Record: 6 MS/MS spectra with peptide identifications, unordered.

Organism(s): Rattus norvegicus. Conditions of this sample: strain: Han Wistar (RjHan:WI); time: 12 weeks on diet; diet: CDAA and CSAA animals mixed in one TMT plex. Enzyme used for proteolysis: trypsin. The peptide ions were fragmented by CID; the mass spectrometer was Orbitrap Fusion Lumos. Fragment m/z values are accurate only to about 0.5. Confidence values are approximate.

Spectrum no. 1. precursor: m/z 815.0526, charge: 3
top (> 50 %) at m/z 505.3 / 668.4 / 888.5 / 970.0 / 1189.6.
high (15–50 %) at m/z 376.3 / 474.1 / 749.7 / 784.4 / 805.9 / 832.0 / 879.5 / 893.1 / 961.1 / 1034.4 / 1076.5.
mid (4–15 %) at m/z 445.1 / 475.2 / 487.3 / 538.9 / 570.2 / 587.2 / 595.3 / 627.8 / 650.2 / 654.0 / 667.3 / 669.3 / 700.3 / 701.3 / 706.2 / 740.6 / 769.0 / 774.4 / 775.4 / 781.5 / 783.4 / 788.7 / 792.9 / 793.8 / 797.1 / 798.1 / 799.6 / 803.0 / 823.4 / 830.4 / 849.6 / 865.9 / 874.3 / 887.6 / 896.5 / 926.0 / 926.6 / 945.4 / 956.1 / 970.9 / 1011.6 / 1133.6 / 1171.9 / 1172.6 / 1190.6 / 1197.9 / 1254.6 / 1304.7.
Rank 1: (tmt)-WNGNEDMIDQDDLYEK(tmt), probability 99%
Monoisotopic mass: 2442.1415 Da | Error: -2.3 ppm | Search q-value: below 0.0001
Assignments:
- y1+, 376.3
- y2-H2O+, 487.3
- y2+, 505.3
- b7++, 538.9
- b3+, 587.2
- b8++, 595.3
- y8++, 627.8
- y3+, 668.4
- y3+ M+1, 669.3
- b11++, 774.4
- y4+, 781.5
- b5+, 830.4
- b12++, 832.0
- b13-H2O++ or y5-NH3+, 879.5
- b13++, 888.5
- y5+, 896.5
- b6+, 945.4
- b14-H2O++, 961.1
- b14++, 970.0
- y6+, 1011.6
- b15++, 1034.4
- b7+, 1076.5
- b8+, 1189.6
- b8+ M+1, 1190.6
- y8+, 1254.6
- b9+, 1304.7

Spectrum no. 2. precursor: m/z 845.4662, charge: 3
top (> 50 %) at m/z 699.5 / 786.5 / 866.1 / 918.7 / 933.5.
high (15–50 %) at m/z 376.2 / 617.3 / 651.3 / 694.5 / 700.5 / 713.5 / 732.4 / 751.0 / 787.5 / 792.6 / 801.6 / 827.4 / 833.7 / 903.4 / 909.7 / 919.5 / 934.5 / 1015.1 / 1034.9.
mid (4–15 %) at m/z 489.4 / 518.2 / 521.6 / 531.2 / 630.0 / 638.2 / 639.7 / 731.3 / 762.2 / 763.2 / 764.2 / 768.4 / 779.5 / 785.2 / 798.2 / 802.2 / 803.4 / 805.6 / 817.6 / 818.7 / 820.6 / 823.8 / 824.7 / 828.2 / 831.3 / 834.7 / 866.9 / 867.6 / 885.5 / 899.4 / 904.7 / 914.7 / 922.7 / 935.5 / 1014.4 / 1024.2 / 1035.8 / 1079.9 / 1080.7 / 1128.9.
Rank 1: (tmt)-MGESWIPEDLLTFSPILK(tmt), probability 90%
Monoisotopic mass: 2533.3908 Da | Error: -5.5 ppm | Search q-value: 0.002
Assignments:
- y1+, 376.2
- y2+, 489.4
- b10++, 694.5
- y4+, 699.5
- y4+ M+1, 700.5
- b11++, 751.0
- y5+, 786.5
- y5+ M+1, 787.5
- b12-H2O++ or y12-H2O++, 792.6
- y12++ or b12++, 801.6
- b5+, 820.6
- b13-H2O++, 866.1
- b14++, 918.7
- y6+ or b6+, 933.5

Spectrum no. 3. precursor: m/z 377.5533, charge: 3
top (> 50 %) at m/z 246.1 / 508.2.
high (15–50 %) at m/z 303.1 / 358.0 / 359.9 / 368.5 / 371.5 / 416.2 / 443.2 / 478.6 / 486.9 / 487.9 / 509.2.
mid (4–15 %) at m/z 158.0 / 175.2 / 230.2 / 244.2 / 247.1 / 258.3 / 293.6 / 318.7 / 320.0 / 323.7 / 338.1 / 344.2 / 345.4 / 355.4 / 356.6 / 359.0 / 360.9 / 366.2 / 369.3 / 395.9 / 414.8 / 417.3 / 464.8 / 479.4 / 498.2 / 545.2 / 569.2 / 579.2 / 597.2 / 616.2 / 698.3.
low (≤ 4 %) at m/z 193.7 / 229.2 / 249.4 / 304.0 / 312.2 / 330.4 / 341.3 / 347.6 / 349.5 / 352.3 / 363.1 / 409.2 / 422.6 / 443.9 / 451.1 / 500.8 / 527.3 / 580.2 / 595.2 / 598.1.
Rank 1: (tmt)-REAELGAR, probability 99%
Monoisotopic mass: 1129.6407 Da | Error: -2.3 ppm | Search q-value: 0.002
Assignments:
- y1+, 175.2
- y2+, 246.1
- y3+, 303.1
- p-H2O+++, 371.5
- y4+, 416.2
- y4+ M+1, 417.3
- b6++, 443.2
- b7++, 478.6
- y5+, 545.2
- y6+, 616.2

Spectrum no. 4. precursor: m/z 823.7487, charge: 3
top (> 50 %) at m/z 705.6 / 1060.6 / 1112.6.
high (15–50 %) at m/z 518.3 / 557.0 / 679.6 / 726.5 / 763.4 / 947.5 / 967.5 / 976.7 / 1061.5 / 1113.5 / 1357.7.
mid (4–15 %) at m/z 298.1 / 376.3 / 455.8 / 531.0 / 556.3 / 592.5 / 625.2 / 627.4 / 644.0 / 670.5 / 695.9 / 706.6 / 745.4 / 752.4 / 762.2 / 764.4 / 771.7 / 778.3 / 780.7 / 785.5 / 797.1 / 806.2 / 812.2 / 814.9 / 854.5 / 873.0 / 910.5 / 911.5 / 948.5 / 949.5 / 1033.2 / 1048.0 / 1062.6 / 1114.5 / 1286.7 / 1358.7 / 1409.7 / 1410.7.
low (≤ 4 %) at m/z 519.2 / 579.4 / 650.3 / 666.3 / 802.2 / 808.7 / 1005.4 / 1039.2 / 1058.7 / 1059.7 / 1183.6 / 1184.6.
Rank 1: (tmt)-SELC(cam)LDLPEAPDDPAVLETR, probability 90%
Monoisotopic mass: 2468.2308 Da | Error: -2.6 ppm | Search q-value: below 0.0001
Assignments:
- y4+, 518.3
- y4+ M+1, 519.2
- b7++, 531.0
- y10++, 557.0
- y11++, 592.5
- b9++, 644.0
- b10++, 679.6
- y13++, 705.6
- y14++, 762.2
- y7+, 785.5
- b6+, 947.5
- b6+ M+1, 948.5
- b16-H2O++, 967.5
- b16++, 976.7
- b17++, 1033.2
- b7+, 1060.6
- b7+ M+1, 1061.5
- y10+, 1112.6
- y10+ M+1, 1113.5
- y11+, 1183.6
- b9+, 1286.7
- b10+, 1357.7
- b10+ M+1, 1358.7
- y13+, 1409.7
- y13+ M+1, 1410.7

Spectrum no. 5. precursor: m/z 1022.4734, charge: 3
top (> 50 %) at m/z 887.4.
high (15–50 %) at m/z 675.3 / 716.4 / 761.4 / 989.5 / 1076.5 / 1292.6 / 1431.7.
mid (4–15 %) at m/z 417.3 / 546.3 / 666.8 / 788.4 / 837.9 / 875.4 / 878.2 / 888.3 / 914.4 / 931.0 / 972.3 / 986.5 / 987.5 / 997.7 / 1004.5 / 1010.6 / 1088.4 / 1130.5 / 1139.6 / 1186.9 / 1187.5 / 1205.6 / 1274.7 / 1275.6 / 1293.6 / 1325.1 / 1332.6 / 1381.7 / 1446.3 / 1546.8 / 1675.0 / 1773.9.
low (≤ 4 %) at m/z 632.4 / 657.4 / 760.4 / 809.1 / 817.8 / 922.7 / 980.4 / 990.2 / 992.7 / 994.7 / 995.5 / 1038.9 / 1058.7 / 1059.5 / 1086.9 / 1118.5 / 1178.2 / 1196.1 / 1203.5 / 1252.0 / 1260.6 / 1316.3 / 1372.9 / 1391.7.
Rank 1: (tmt)-ATTEEPETDEVDQVSESNSIEELER, probability 99%
Monoisotopic mass: 3064.4047 Da | Error: -2.1 ppm | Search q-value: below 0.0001
Assignments:
- y3+, 417.3
- y4+, 546.3
- b4+, 632.4
- y5-H2O+, 657.4
- y5+, 675.3
- b11++, 716.4
- y13++, 760.4
- b5+, 761.4
- y6+, 788.4
- y14++, 817.8
- b13++, 837.9
- y7+, 875.4
- b14++, 887.4
- b15++, 931.0
- b16-H2O++, 986.5
- b7+, 987.5
- y8+, 989.5
- b16++, 995.5
- b17++, 1038.9
- y9+, 1076.5
- b8+, 1088.4
- b19-H2O++, 1130.5
- b19++, 1139.6
- b20-H2O++, 1186.9
- b20++, 1196.1
- b9+, 1203.5
- y10+, 1205.6
- b21++, 1260.6
- y11-H2O+, 1274.7
- y11+, 1292.6
- y11+ M+1, 1293.6
- b22++, 1325.1
- b10+ or y23++, 1332.6
- b23++, 1381.7
- y12+, 1391.7
- b11+, 1431.7
- b24++, 1446.3
- b12+, 1546.8
- b14+, 1773.9

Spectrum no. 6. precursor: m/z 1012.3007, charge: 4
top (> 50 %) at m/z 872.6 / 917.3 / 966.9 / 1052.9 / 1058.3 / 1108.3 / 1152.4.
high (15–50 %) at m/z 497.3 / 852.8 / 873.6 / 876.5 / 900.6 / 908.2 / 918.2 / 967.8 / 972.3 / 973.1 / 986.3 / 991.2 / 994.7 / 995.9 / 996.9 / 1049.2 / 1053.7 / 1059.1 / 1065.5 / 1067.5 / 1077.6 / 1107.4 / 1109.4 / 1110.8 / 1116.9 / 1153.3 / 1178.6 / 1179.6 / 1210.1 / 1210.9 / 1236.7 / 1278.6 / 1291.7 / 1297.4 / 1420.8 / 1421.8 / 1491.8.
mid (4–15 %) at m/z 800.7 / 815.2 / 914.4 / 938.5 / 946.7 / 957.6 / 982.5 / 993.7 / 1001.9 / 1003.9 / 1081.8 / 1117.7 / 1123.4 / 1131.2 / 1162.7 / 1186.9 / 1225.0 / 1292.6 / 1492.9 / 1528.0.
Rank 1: (tmt)-LESEETFILEAHDAQGDVPVTVTVQDFLK(tmt)K(tmt), probability 99%
Monoisotopic mass: 4045.1868 Da | Error: -3.2 ppm | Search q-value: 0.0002
Assignments:
- y4++, 497.3
- b13++, 872.6
- b14++, 908.2
- b15++, 972.3
- y23+++, 994.7
- y15++, 1052.9
- b17++, 1058.3
- b7+, 1065.5
- b18++ or y16-H2O++, 1107.4
- y5+, 1108.3
- y5+ M+1, 1109.4
- y16++, 1116.9
- y17++, 1152.4
- y18++, 1210.1
- y6+, 1236.7